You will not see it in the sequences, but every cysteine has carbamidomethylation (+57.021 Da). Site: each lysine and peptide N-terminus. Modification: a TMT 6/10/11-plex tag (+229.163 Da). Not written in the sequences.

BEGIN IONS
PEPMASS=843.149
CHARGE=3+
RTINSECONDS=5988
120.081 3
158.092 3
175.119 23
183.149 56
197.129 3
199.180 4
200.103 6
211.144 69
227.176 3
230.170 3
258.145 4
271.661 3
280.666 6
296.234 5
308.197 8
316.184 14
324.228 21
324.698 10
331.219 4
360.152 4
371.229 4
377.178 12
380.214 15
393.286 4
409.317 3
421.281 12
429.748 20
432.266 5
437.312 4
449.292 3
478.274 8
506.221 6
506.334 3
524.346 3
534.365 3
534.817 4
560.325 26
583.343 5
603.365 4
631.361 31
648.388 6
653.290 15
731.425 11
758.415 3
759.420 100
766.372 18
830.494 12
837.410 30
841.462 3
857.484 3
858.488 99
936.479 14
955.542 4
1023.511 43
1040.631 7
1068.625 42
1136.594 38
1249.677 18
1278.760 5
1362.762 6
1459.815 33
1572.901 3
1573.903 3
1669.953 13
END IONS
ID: TTQAQVPLPLILSVALFESDR
Assignment confidence: high, 99%
Elemental formula: C112[13C]4H192N27[15N]O34; Monoisotopic mass: 2526.4260 Da; From protein: CobW C-terminal domain-containing protein (Synpcc7942_0956, Q31PN3); Location: 197-217; Observed mass: 2526.425 Da
Matched peaks:
120.081: imm. F
158.092: y1-NH3
175.119: y1
183.149: int. PL-CO
197.129: int. VP
199.180: int. LI-CO
200.103: int. QA
211.144: int. PL
227.176: int. LI
230.170: intact tag
258.145: int. SVA
308.197: int. PLP
324.228: int. LPL
331.219: b1
360.152: y3-NH3
371.229: int. LSVA
377.178: y3
421.281: int. PLPL
432.266: b2
437.312: int. LPLI
506.221: y4
524.346: int. PLILS
534.365: int. PLPLI
560.325: b3
603.365: a4
631.361: b4
653.290: y5
731.425: a5
759.420: b5
766.372: y6
830.494: a6
837.410: y7
841.462: b6-NH3
858.488: b6
936.479: y8
955.542: b7
1023.511: y9
1040.631: a8
1068.625: b8
1136.594: y10
1249.677: y11
1278.760: b10
1362.762: y12
1459.815: y13
1572.901: y14
1573.903: y14 isotope
1669.953: y15

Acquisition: The sample derives from Synechococcus elongatus PCC 7942 = FACHB-805. Conditions of this sample: strain: PCC 7942; time: dawn; extract: insoluble pellet fraction. Digestion was done with trypsin. Precursors were fragmented using HCD; instrument: Orbitrap Fusion Lumos.